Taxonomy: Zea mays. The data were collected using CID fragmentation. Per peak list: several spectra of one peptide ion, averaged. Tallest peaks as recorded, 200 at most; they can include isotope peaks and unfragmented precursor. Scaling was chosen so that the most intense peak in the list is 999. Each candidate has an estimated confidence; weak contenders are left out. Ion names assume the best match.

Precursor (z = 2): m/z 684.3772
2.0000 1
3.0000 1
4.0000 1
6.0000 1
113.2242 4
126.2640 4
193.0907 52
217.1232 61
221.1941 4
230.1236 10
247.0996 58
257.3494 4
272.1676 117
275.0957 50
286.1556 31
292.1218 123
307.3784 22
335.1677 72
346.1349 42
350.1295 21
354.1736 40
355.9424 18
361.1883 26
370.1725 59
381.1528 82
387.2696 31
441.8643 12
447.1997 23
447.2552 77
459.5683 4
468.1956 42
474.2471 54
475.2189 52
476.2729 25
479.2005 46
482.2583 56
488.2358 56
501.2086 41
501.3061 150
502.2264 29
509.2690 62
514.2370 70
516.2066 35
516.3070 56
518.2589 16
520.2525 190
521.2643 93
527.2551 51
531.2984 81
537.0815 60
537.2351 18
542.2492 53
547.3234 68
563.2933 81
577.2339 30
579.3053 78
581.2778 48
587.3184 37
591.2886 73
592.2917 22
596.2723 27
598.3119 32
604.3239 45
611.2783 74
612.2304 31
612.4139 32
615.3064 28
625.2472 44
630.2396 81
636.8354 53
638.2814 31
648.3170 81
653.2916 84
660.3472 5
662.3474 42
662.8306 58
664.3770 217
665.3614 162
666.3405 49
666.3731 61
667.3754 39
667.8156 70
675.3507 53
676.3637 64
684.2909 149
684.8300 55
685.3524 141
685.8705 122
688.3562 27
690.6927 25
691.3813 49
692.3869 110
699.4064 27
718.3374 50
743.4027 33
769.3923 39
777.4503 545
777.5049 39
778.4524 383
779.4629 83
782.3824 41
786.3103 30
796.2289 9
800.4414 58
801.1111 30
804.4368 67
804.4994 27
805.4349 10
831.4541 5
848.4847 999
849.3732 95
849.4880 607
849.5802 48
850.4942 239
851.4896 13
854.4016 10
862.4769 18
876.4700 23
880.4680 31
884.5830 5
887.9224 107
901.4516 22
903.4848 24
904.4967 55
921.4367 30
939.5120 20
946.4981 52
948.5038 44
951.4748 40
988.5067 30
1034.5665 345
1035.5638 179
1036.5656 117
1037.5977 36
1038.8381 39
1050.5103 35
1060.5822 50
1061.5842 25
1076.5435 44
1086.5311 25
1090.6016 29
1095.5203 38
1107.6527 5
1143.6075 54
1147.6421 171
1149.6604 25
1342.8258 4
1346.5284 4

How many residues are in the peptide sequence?
Number of residues: 11.

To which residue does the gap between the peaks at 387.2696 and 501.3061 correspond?
The difference is 114.0365, which corresponds to asparagine (N), residue mass 114.0429.

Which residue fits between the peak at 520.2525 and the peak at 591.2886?
With a residue mass of 71.0371, alanine (A) matches the gap of 71.0361.

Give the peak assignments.
a2+ at 193.0907 | y3+ at 387.2696 | y4+ at 501.3061 | b4-H2O+ at 502.2264 | y8-NH3++ at 509.2690 | b4+ at 520.2525 | b4+ iso1 at 521.2643 | a5+ at 563.2933 | b5+ at 591.2886 | b5+ iso1 at 592.2917 | y5+ at 664.3770 | precursor-H2O++ at 675.3507 | y6+ at 777.4503 | y6+ iso1 at 778.4524 | y6+ iso2 at 779.4629 | y7-NH3+ at 831.4541 | y7+ at 848.4847 | y7+ iso1 at 849.4880 | y7+ iso2 at 850.4942 | y7+ iso3 at 851.4896 | y8+ at 1034.5665 | y8+ iso1 at 1035.5638 | y8+ iso2 at 1036.5656 | b9-H2O+ at 1076.5435 | y9+ at 1147.6421

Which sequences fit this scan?
GYLWAIYNLVR
Confidence: almost certain

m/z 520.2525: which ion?
At m/z 520.2525 the ion is b4+, which denotes the first 4 residues (GYLW), charge 1+.

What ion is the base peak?
The peak at m/z 848.4847 belongs to y7+, i.e. the last 7 residues (AIYNLVR), charge 1+.

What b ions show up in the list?
b4 and b5.